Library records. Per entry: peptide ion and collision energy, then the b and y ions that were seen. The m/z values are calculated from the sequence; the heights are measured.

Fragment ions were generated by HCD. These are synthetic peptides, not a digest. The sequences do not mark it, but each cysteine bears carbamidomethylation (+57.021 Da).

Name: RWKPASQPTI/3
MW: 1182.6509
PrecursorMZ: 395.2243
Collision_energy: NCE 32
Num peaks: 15
132.1019 999 y1
233.1496 151 y2
236.1450 30 b3 2+
284.6714 212 b4 2+
320.1899 182 b5 2+
343.1877 575 b2
363.7059 272 b6 2+
421.2425 91 y8 2+
427.7352 363 b7 2+
471.2827 848 b3
476.2616 91 b8 2+
568.3354 61 b4
639.3726 212 b5
726.4045 61 b6
854.4631 303 b7

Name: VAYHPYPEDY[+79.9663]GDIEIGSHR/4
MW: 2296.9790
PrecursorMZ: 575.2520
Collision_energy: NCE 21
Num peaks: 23
171.1128 220 b2
285.1613 30 y5 2+
349.6826 30 y6 2+
366.1792 120 b6 2+
406.2247 30 y7 2+
456.2314 160 y4
471.2350 40 b4
479.2269 50 b8 2+
492.2489 130 y9 2+
523.2190 420 y13 3+
609.9244 250 y15 3+
613.7637 50 y10 2+
655.6107 50 y16 3+
671.2772 170 y11 2+
709.9651 999 y17 3+
731.3511 260 b6
733.6442 809 y18 3+
744.2794 160 b12 2+
784.3249 330 y13 2+
800.8214 40 b13 2+
865.3427 40 b14 2+
865.8565 100 y14 2+
914.3829 220 y15 2+

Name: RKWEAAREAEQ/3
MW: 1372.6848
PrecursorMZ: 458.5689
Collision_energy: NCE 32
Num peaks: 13
147.0764 230 y1
236.1450 20 b3 2+
285.2033 30 b2
300.6663 30 b4 2+
449.7539 60 b7 2+
514.2752 130 b8 2+
549.7938 200 b9 2+
600.3253 490 b4
614.3151 999 b10 2+
632.2998 20 y5
703.3369 60 y6
774.3741 70 y7
903.4166 30 y8

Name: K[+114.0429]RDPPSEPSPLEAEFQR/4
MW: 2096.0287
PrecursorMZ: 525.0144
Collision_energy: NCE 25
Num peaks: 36
175.1190 70 y1
225.6266 40 y3 2+
290.1479 30 y4 2+
303.1775 120 y2
306.1666 30 b4 2+
325.6665 80 y5 2+
354.6930 70 b5 2+
370.1842 30 b9 3+
390.1878 40 y6 2+
398.2090 20 b6 2+
399.2463 10 b2
402.5352 20 b10 3+
440.2299 40 b11 3+
450.2459 569 y3
462.7303 220 b7 2+
483.2440 50 b12 3+
495.2562 260 y8 2+
511.2567 100 b8 2+
514.2732 90 b3
554.7727 999 b9 2+
579.2885 500 y4
587.2986 80 y10 2+
603.2991 260 b10 2+
611.3260 40 b4
650.3256 709 y5
659.8411 619 b11 2+
724.3624 440 b12 2+
759.8810 160 b13 2+
779.3682 599 y6
792.3887 30 y14 2+
795.4108 40 b6
824.4023 60 b14 2+
892.4523 70 y7
924.4534 210 b7
989.5051 60 y8
1108.5382 50 b9

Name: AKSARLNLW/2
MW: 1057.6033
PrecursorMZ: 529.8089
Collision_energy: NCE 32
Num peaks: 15
200.1394 130 b2
205.0972 190 y1
287.1714 10 b3
318.1812 60 y2
371.2219 60 b7 2+
427.7640 50 b8 2+
494.2903 100 y8 2+
514.3096 30 b5
627.3937 50 b6
701.4093 30 y5
741.4366 170 b7
772.4464 100 y6
854.5207 170 b8
859.4785 999 y7
987.5734 10 y8

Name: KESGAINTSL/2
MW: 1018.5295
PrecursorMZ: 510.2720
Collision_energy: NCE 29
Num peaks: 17
132.1019 619 y1
219.1339 949 y2
258.1448 100 b2
293.6634 40 b6 2+
320.1816 160 y3
345.1768 40 b3
350.6848 150 b7 2+
401.2087 370 b8 2+
402.1983 20 b4
434.2245 100 y4
444.7247 10 b9 2+
473.2354 490 b5
547.3086 30 y5
586.3195 999 b6
700.3624 749 b7
801.4101 679 b8
888.4421 440 b9

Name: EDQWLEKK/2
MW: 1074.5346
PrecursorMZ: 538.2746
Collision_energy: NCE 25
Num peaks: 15
147.1128 350 y1
245.0768 110 b2
275.2078 779 y2
373.1354 200 b3
404.2504 290 y3
416.2398 999 y6 2+
473.7533 380 y7 2+
517.3344 509 y4
559.2147 150 b4
672.2988 160 b5
703.4138 599 y5
801.3414 200 b6
831.4723 210 y6
929.4363 90 b7
946.4993 40 y7

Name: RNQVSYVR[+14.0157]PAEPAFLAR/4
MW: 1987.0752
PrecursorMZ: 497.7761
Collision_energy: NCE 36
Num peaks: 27
175.1190 180 y1
200.1086 50 b3 2+
246.1561 150 y2
253.6579 10 y4 2+
271.1513 70 b2
293.1588 30 b5 2+
337.7029 80 y6 2+
359.2401 280 y3
399.2099 360 b3
498.2783 140 b4
506.3085 569 y4
509.2831 50 b8 2+
571.3275 30 y10 2+
577.3456 250 y5
585.3104 70 b5
593.3280 100 b10 2+
620.8617 50 y11 2+
657.8493 999 b11 2+
674.3984 170 y6
702.3933 120 y12 2+
706.3757 20 b12 2+
741.8942 170 b13 2+
745.9094 240 y13 2+
748.3737 30 b6
815.4285 20 b14 2+
847.4421 40 b7
971.5309 60 y9

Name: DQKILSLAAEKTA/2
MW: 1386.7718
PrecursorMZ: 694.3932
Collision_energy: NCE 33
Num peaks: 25
191.1026 322 y2
244.0928 902 b2
319.1976 634 y3
343.1976 172 b6 2+
372.1878 430 b3
435.2582 32 b8 2+
448.2402 215 y4
485.2718 999 b4
519.2773 226 y5
572.8505 193 y11 2+
590.3144 236 y6
598.3559 279 b5
636.8797 97 y12 2+
649.8694 86 b12 2+
685.3879 172 b6
703.3985 107 y7
790.4305 344 y8
798.4720 86 b7
869.5091 75 b8
903.5146 440 y9
940.5462 97 b9
1016.5986 226 y10
1069.5887 97 b10
1144.6936 118 y11
1197.6837 21 b11

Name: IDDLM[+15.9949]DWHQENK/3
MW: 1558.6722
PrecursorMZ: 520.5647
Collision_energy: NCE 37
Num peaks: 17
147.1128 440 y1
229.1183 569 b2
261.1557 899 y2
328.1616 60 y5 2+
344.1452 789 b3
390.1983 190 y3
421.2012 190 y6 2+
518.2569 529 y4
552.2324 270 y8 2+
608.7744 160 y9 2+
650.2692 170 b10 2+
655.3158 999 y5
666.2879 60 y10 2+
723.8013 50 y11 2+
841.3951 480 y6
956.4221 649 y7
1103.4575 250 y8

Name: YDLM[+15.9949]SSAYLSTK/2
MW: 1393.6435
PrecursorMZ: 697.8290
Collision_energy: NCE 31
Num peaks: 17
147.1128 320 y1
248.1605 190 y2
279.0975 699 b2
335.1925 430 y3
392.1816 330 b3
448.2766 230 y4
502.2419 110 y9 2+
539.2170 110 b4
558.7839 230 y10 2+
611.3399 170 y5
682.3770 170 y6
769.4091 320 y7
784.3182 40 b7
856.4411 999 y8
1003.4765 430 y9
1116.5605 170 y10
1231.5875 140 y11

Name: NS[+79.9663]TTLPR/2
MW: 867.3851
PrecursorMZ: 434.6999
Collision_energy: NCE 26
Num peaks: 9
175.1190 120 y1
243.6554 30 y4 2+
272.1717 949 y2
282.0486 230 b2
385.2558 480 y3
484.1439 20 b4
486.3035 999 y4
587.3511 609 y5
754.3495 90 y6

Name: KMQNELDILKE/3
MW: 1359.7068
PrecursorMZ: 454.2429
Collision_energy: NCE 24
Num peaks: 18
148.0604 500 y1
251.6257 16 b4 2+
251.6654 94 y4 2+
260.1427 62 b2
276.1554 281 y2
309.1789 47 y5 2+
316.1471 172 b5 2+
365.7209 47 y6 2+
388.2013 140 b3
389.2395 328 y3
502.2442 125 b4
502.3235 328 y4
617.3505 999 y5
631.2868 874 b5
730.4345 172 y6
744.3709 78 b6
859.3978 172 b7
972.4819 31 b8